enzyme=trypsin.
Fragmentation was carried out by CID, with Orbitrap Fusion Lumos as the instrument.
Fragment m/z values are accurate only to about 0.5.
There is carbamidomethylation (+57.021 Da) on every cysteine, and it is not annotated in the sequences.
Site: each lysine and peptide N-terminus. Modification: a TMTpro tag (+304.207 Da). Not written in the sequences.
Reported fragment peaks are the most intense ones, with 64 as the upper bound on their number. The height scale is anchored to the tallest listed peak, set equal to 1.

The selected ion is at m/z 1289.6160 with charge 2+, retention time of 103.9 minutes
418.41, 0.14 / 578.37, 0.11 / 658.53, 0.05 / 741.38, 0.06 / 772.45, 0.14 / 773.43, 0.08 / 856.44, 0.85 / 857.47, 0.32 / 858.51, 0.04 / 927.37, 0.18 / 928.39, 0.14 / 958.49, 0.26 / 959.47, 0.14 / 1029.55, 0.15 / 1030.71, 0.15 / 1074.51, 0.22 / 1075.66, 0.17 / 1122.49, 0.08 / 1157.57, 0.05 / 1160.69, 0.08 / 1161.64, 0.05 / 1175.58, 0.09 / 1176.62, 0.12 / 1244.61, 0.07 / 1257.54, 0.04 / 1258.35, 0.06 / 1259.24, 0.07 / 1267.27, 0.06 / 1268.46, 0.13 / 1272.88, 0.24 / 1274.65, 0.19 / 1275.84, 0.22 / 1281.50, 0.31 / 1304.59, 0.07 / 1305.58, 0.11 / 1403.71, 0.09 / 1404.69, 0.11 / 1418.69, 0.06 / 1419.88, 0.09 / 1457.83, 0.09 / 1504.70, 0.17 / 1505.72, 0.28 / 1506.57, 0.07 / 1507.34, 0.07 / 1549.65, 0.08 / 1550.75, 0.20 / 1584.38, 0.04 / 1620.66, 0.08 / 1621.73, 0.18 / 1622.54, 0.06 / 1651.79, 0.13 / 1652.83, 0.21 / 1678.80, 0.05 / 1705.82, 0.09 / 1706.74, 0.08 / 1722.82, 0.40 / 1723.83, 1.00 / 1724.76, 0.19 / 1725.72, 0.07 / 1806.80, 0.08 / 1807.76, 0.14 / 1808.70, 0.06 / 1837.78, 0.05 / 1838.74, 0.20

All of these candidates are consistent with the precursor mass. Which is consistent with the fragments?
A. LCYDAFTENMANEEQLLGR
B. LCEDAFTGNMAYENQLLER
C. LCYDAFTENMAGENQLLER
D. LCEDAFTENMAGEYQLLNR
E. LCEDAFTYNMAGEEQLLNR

(C)
Matched b and y ions by option: 20 for A, 5 for B, 23 for C, 2 for D and 12 for E.

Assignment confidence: 99%
Interpreted peaks: 418.41 b1, 578.37 b2, 658.53 y5, 741.38 b3, 772.45 y6, 773.43 y6 M+1, 856.44 b4, 857.47 b4 M+1, 927.37 b5, 958.49 y8, 959.47 y8 M+1, 1029.55 y9, 1074.51 b6, 1075.66 b6 M+1, 1157.57 b7-H2O, 1160.69 y10, 1161.64 y10 M+1, 1175.58 b7, 1257.54 y11-NH3, 1274.65 y11, 1281.50 precursor-NH3²⁺, 1304.59 b8, 1403.71 y12, 1418.69 b9, 1504.70 y13, 1549.65 b10, 1620.66 b11, 1651.79 y14, 1705.82 y15-NH3, 1706.74 y15-NH3 M+1, 1722.82 y15, 1806.80 b13, 1837.78 y16